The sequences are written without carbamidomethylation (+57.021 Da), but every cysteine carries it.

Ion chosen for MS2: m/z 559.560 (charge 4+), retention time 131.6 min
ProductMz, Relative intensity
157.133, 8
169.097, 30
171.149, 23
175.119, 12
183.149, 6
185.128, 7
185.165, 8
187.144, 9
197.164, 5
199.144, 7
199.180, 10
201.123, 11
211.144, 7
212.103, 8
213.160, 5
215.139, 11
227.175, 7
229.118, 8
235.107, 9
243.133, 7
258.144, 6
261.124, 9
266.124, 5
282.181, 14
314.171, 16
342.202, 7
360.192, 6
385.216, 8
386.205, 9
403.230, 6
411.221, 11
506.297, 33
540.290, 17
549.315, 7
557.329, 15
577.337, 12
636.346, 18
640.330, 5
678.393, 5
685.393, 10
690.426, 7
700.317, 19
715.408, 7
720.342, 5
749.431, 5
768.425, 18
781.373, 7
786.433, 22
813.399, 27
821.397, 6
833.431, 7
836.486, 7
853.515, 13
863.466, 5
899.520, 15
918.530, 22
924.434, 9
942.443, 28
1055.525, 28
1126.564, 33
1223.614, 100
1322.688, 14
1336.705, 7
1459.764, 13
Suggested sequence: KIN[+0.9840]SIQTLLPALELCHQQK - strong, 90%
Elemental formula: C98H167N27O30S | Intensity explained: 65% | Backbone bonds with an ion: 12 of 18 | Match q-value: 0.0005 | Stretches of unproven order: K1-I5, Q17-K19
Ion assignments:
1223.614	y10
1126.564	y9
169.097	int. PA
1055.525	y8
942.443	y7
813.399	y6
786.433	b7
700.317	y5
768.425	b7-H2O
540.290	y4
314.171	int. ALE
557.329	b5
899.520	b8
282.181	int. LPA
411.221	int. PALE
215.139	int. TL
201.123	int. SI
199.180	int. LL-CO
685.393	b6
187.144	int. TL-CO
386.205	y3-NH3
924.434	y7-H2O
385.216	y3-H2O
157.133	int. AL-CO
229.118	int. IN[+0.9840]
1336.705	y11
185.128	int. AL
227.175	int. LL
211.144	int. LP
243.133	int. LE
258.144	y2-NH3
183.149	int. LP-CO
403.230	y3
266.124	int. HQ

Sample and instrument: The origin of the sample is Schistosoma mansoni. Experimental condition: material: male head; time: adult, 45 days after mouse infection; sex: male. The protein sample was treated with trypsin for digestion.